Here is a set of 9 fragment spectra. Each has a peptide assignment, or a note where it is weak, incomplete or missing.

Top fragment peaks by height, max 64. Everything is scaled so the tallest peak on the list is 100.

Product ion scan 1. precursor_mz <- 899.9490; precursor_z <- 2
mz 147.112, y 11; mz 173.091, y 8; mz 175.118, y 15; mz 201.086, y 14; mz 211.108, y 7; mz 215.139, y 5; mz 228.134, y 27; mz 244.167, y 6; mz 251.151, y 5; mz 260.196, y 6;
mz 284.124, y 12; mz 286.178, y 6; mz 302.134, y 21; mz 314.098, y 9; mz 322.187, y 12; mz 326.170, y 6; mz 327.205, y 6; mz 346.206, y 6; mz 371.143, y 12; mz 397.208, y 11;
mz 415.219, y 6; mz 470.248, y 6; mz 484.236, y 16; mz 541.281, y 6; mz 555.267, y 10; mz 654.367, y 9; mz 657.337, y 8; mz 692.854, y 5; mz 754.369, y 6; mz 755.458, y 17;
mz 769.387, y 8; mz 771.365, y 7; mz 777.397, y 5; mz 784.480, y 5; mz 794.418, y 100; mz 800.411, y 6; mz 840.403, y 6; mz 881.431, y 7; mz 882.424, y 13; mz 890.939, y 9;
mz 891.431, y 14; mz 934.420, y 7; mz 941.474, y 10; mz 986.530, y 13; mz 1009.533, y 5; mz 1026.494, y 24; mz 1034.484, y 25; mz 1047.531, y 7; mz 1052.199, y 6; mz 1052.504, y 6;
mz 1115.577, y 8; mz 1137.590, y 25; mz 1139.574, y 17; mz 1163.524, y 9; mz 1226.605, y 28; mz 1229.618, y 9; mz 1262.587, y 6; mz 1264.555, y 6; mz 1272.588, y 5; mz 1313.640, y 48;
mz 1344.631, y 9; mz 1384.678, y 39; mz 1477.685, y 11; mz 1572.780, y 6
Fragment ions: y1 = 175.118 | y3 = 470.248 | y4 = 541.281 | y5 = 654.367 | y6 = 769.387 | y8 = 1026.494 | y9 = 1139.574 | y10 = 1226.605 | y11 = 1313.640 | y12 = 1384.678 | b2 = 201.086 | b3 = 302.134 | b4 = 415.219 | b3-18 = 284.124 | b4-18 = 397.208 | b6-18 = 555.267 | a2 = 173.091 | p-18^2 = 890.939 | p-17^2 = 891.431 | int(TLA) = 286.178
Putative peptide: AETLASSLQEDLAH[Carbamidomethyl]TR
Confidence: 0.75
Alternatives: other (confidence 0.25)

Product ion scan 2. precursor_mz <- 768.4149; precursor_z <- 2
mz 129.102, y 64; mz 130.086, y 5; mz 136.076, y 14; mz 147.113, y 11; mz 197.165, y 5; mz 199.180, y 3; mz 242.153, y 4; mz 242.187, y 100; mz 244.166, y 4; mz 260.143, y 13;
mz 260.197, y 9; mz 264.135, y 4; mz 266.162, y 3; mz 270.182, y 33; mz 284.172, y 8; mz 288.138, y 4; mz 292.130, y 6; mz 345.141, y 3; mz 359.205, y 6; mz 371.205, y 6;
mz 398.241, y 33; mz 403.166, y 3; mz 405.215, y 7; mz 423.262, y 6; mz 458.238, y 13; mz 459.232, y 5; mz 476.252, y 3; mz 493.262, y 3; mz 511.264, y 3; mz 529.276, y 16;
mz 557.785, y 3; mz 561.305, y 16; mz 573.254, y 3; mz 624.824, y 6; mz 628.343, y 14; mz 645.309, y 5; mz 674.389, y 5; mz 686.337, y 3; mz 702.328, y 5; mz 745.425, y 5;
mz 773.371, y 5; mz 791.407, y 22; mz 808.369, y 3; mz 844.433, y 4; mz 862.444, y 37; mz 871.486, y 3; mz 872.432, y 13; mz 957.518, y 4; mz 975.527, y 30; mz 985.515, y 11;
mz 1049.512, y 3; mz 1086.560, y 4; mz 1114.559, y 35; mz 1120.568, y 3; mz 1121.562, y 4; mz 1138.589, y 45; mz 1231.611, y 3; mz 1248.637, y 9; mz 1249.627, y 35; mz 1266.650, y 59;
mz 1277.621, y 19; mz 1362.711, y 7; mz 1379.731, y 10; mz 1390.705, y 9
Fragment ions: y1 = 147.113 | y2 = 284.172 | y3 = 371.205 | y4 = 458.238 | y5 = 529.276 | y6 = 628.343 | y7 = 791.407 | y8 = 862.444 | y9 = 975.527 | y10 = 1138.589 | y11 = 1266.650 | y12 = 1379.731 | b2 = 270.182 | b3 = 398.241 | b4 = 561.305 | b5 = 674.389 | b6 = 745.425 | y1-17 = 130.086 | y2-18 = 266.162 | y5-18 = 511.264 | y8-18 = 844.433 | y9-18 = 957.518 | y10-17 = 1121.562 | y11-18 = 1248.637 | y11-17 = 1249.627 | y11-18^2 = 624.824 | y12-17 = 1362.711 | a1 = 129.102 | a2 = 242.187 | int(QY-28) = 264.135 | int(QY) = 292.130 | int(IQY) = 405.215 | int(QYLA) = 476.252 | imm Y = 136.076
Putative peptide: [Carbamidomethyl]-VIQYLAYVASSHK
Confidence: 0.85
Alternatives: other (confidence 0.15)
Matched intensity: 77%
Species: Homo sapiens
Residues the ladder does not order: none

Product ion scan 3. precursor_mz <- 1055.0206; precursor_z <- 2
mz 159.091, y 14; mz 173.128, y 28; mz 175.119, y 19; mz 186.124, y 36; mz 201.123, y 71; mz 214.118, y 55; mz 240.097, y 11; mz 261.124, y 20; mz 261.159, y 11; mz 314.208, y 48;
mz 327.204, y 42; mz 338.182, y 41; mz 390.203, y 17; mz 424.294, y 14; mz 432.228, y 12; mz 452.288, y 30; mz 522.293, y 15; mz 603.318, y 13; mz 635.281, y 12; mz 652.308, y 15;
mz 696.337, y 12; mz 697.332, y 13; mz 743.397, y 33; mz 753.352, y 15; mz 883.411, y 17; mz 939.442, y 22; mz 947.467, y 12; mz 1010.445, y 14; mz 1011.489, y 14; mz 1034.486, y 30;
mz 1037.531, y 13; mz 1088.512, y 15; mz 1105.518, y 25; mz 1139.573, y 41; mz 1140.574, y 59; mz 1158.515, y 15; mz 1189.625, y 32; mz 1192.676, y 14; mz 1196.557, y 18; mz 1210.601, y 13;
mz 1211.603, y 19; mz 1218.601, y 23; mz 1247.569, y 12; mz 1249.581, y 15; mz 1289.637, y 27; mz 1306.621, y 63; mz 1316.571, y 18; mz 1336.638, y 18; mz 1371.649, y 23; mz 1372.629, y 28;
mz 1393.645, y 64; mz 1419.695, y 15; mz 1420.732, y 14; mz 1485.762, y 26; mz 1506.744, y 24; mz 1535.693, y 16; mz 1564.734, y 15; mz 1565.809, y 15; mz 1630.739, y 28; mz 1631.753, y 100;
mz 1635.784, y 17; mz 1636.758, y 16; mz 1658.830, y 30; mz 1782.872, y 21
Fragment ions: y4 = 522.293 | y11 = 1306.621 | y12 = 1393.645 | y12^2 = 697.332 | y13 = 1506.744 | y14 = 1635.784 | y15 = 1782.872 | b2 = 214.118 | b3 = 327.204 | b5 = 603.318 | y15-17^2 = 883.411 | a2 = 186.124 | int(IFE) = 390.203
Putative peptide: NVIFEISPTEEVGD[Carbamidomethyl]FEVK
Confidence: 0.15
Alternatives: NVIFEISPTE[Carbamidomethyl]EVGDFEVK (confidence 0.10); NVIFEISPTEE[Carbamidomethyl]VGDFEVK (confidence 0.10); other (confidence 0.65)
The doubt is over which residue is modified.

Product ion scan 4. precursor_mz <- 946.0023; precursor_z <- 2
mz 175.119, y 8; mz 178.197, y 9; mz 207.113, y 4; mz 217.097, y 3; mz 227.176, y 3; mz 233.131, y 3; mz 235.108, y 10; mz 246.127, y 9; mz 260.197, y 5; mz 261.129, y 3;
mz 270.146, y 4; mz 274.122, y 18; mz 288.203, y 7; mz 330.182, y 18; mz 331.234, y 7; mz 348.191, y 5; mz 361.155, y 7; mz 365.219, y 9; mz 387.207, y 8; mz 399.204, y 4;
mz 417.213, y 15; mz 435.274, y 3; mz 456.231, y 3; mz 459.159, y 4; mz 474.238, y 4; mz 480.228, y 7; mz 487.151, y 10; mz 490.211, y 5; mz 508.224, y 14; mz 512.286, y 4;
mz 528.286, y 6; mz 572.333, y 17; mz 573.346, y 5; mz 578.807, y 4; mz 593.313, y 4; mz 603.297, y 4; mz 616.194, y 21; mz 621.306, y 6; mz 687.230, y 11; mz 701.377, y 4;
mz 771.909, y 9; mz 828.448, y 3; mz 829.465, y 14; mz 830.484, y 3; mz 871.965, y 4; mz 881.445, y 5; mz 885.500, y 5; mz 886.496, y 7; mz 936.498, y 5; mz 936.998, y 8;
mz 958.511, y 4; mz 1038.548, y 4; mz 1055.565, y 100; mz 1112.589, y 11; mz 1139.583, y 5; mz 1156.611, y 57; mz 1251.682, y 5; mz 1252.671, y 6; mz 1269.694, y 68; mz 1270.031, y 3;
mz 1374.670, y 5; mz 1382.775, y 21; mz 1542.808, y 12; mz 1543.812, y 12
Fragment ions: y1 = 175.119 | y2 = 288.203 | y3 = 435.274 | y4 = 572.333 | y5 = 701.377 | y6 = 829.465 | y7 = 958.511 | y8 = 1055.565 | y8^2 = 528.286 | y9 = 1156.611 | y9^2 = 578.807 | y10 = 1269.694 | y11 = 1382.775 | y12 = 1542.808 | y12^2 = 771.909 | y13^2 = 828.448 | y14^2 = 871.965 | b2 = 235.108 | b3 = 348.191 | b4 = 508.224 | b5 = 621.306 | y8-17 = 1038.548 | y9-17 = 1139.583 | y10-18 = 1251.682 | y10-17 = 1252.671 | b2-18 = 217.097 | b3-18 = 330.182 | b4-18 = 490.211 | b5-18 = 603.297 | a2 = 207.113 | a4 = 480.228 | a5 = 593.313 | p-18^2 = 936.498 | p-17^2 = 936.998 | int(IL) = 227.176 | int(LC[Carbamidomethyl]-28) = 246.127 | int(LC[Carbamidomethyl]) = 274.122 | int(SLC[Carbamidomethyl]) = 361.155 | int(LC[Carbamidomethyl]I) = 387.207 | int(SLC[Carbamidomethyl]I) = 474.238 | y12 iso1 = 1543.812
Putative peptide: FSLC[Carbamidomethyl]ILTPEKEHFIR picked at isotope +1
Confidence: 0.99
Alternatives: n/a
Matched intensity: 77%
Species: Homo sapiens
Residues the ladder does not order: none

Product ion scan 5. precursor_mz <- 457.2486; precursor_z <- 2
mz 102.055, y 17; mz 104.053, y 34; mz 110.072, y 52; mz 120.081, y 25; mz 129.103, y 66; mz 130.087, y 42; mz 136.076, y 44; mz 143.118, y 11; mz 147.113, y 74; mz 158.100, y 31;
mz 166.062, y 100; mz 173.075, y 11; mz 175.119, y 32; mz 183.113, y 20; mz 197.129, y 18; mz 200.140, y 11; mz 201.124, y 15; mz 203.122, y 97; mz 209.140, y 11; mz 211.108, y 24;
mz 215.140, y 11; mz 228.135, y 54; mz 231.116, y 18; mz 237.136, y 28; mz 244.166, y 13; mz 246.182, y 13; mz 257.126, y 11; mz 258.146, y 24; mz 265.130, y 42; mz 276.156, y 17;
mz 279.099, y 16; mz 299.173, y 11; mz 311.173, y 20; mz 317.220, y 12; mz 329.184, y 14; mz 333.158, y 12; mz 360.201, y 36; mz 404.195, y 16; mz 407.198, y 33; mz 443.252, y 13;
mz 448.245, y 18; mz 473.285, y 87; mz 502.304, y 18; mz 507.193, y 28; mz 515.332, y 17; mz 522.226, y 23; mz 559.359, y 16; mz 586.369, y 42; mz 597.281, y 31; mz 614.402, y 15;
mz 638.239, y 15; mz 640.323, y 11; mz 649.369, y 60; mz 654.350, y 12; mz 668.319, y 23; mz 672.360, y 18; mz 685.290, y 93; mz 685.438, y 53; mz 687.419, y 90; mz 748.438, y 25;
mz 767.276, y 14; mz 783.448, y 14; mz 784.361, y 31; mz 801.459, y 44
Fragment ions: y1 = 147.113 | y2 = 246.182 | y3 = 317.220 | y5 = 502.304 | y6 = 649.369 | y7 = 748.438 | b1 = 166.062 | b2 = 265.130 | b5 = 597.281 | b6 = 668.319 | y1-18 = 129.103 | y1-17 = 130.087 | a2 = 237.136 | a6 = 640.323 | p-18^2 = 448.245 | int(GQA) = 257.126 | int(QAV) = 299.173 | int(FGQ) = 333.158 | int(FGQA) = 404.195 | imm H = 110.072 | imm F = 120.081
Putative peptide: [Formyl]-HVFGQAVK
Confidence: 0.85
Alternatives: other (confidence 0.15)
Matched intensity: 35%
Species: Homo sapiens
Residues the ladder does not order: G4-Q5

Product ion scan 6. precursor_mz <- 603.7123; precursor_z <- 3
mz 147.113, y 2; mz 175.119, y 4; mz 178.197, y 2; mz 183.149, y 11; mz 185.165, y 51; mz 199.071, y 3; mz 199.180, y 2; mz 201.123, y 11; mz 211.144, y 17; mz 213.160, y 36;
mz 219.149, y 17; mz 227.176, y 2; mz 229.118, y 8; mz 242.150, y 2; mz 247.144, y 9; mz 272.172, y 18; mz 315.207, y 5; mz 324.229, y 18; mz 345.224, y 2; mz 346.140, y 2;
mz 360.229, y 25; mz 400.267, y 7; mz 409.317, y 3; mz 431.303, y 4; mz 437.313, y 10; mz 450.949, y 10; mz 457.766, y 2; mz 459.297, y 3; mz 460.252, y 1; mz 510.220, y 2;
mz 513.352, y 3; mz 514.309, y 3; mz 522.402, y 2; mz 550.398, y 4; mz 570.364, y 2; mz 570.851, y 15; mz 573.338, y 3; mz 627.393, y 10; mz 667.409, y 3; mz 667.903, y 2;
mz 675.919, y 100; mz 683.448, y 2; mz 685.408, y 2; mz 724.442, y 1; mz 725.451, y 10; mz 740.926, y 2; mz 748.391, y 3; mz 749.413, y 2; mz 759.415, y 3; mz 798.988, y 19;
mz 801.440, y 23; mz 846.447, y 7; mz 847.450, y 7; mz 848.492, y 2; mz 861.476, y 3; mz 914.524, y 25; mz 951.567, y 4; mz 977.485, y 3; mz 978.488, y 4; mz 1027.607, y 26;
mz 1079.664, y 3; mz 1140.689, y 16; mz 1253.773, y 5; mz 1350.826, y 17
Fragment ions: y1 = 175.119 | y2 = 272.172 | y3 = 400.267 | y4 = 513.352 | y5 = 627.393 | y6 = 801.440 | y7 = 914.524 | y7^2 = 457.766 | y8 = 1027.607 | y8^2 = 514.309 | y9 = 1140.689 | y9^2 = 570.851 | y10 = 1253.773 | y11 = 1350.826 | y11^2 = 675.919 | y12^2 = 725.451 | y13^2 = 798.988 | b2 = 213.160 | b3 = 360.229 | b4 = 459.297 | y11-17^2 = 667.409 | a2 = 185.165 | a4 = 431.303 | int(PL-28) = 183.149 | int(LL-28) = 199.180 | int(PL) = 211.144 | int(VF-28) = 219.149 | int(LL) = 227.176 | int(VF) = 247.144 | int(PLL) = 324.229 | int(PLLL) = 437.313 | int(PLLLL) = 550.398 | int(PLLLLC[Propionamide]) = 724.442
Putative peptide: LVFVPLLLLC[Propionamide]NIKPR
Confidence: 0.75
Alternatives: other (confidence 0.25)

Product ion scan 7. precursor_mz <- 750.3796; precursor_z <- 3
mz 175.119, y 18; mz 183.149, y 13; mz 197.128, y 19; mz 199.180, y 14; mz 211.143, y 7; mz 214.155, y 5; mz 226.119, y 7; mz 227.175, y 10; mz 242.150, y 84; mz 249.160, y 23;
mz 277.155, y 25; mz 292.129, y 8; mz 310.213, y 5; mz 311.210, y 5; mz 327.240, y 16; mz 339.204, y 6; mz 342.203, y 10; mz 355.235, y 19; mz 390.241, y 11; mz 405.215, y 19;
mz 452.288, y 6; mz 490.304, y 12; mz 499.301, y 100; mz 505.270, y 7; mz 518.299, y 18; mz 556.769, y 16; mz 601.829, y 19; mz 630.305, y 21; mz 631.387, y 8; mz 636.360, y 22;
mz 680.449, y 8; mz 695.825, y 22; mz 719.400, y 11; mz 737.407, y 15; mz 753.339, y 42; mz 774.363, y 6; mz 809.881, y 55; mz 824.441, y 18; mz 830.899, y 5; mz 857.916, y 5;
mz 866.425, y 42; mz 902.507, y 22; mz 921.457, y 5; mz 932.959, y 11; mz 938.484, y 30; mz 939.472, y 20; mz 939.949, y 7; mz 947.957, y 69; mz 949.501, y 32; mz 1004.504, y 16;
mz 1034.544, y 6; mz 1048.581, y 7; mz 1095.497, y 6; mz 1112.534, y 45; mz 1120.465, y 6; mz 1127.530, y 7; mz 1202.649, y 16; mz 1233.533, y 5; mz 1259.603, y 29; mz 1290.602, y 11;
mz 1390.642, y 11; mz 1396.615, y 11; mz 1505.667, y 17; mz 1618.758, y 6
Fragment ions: y1 = 175.119 | y4 = 499.301 | y5 = 636.360 | y6 = 737.407 | y7 = 824.441 | y8 = 938.484 | y9 = 1112.534 | y9^2 = 556.769 | y10 = 1259.603 | y10^2 = 630.305 | y11 = 1390.642 | y11^2 = 695.825 | y12 = 1505.667 | y12^2 = 753.339 | y13 = 1618.758 | y13^2 = 809.881 | y14^2 = 866.425 | y15^2 = 947.957 | y16^2 = 1004.504 | b3 = 242.150 | b4 = 355.235 | b5 = 518.299 | b6 = 631.387 | y6-18 = 719.400 | y8-17 = 921.457 | y9-17 = 1095.497 | y14-17^2 = 857.916 | a3 = 214.155 | a4 = 327.240 | a5 = 490.304 | int(LI-28) = 199.180 | int(PQ) = 226.119 | int(LI) = 227.175 | int(IY-28) = 249.160 | int(IY) = 277.155 | int(LLD) = 342.203 | int(LIY) = 390.241 | int(YLLD) = 505.270
Putative peptide: GALIYLLDMFC[Propionamide]NSTHPQVR
Confidence: 0.75
Alternatives: other (confidence 0.25)

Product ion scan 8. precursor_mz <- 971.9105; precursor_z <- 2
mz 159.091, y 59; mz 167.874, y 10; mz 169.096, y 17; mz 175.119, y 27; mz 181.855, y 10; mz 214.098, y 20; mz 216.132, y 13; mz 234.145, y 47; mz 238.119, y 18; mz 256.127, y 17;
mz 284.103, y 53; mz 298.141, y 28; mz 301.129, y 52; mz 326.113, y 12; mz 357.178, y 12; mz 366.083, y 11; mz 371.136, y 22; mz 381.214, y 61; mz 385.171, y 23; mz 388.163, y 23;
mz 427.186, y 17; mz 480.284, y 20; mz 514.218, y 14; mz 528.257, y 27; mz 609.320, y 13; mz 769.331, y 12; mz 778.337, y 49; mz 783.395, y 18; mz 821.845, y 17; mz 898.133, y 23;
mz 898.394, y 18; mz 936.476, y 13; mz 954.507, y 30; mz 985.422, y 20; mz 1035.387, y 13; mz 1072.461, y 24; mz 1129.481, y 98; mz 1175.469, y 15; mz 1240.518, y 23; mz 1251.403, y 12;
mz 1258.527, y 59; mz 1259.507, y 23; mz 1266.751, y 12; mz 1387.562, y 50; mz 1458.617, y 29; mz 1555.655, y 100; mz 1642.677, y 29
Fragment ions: no assignments
Putative peptide: no confident match

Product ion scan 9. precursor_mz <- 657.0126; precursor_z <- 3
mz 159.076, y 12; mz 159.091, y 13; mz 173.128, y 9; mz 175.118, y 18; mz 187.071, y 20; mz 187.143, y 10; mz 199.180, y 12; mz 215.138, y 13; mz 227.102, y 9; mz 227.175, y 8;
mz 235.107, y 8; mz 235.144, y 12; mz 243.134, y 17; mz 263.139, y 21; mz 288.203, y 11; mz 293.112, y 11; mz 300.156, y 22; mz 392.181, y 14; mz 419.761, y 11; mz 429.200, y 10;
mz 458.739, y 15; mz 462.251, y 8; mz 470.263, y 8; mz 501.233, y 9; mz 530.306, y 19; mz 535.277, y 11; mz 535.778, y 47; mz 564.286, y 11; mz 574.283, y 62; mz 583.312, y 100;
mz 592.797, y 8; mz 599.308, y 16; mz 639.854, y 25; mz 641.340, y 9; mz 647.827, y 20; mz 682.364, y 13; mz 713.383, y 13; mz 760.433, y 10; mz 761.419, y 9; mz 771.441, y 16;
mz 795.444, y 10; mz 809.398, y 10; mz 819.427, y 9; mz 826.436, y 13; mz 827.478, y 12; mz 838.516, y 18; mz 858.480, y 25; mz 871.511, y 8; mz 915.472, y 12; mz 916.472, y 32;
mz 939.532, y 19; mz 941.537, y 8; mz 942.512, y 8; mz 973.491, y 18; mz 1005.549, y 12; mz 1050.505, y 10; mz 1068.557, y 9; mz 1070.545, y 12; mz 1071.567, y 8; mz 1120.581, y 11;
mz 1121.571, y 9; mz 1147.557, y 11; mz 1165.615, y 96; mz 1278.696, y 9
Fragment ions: y1 = 175.118 | y2 = 288.203 | y3 = 462.251 | y4 = 599.308 | y6 = 826.436 | y7^2 = 470.263 | y8 = 1068.557 | y9 = 1165.615 | y9^2 = 583.312 | y10 = 1278.696 | y10^2 = 639.854 | b2 = 187.071 | b3 = 300.156 | b4 = 429.200 | a2 = 159.076 | int(EYV) = 392.181
Putative peptide: DALEYVIPELNIHC[Propionamide]LR
Confidence: 0.90
Alternatives: n/a
Matched intensity: 36%
Species: Homo sapiens
Residues the ladder does not order: D1-A2, Y5-V6, N11-I12

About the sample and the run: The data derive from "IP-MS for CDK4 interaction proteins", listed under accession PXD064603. The biological material was derived from Homo sapiens. HEK-293T cells transfected with Flag-CDK4 or Flag empty vector for 48 h, NP-40 lysis, Flag M2-agarose immunoprecipitation, SDS-PAGE, in-gel digestion; Orbitrap Fusion Lumos LC-MS/MS. Conditions of this sample: strain: HEK-293T; material: cells; genotype: Flag empty vector; treatment: anti-Flag immunoprecipitation; time: 48 h after transfection; extract: Flag M2-agarose pull-down, SDS-PAGE. Digestion: trypsin. The fragmentation method was HCD, and the measurements were made on Orbitrap Fusion Lumos.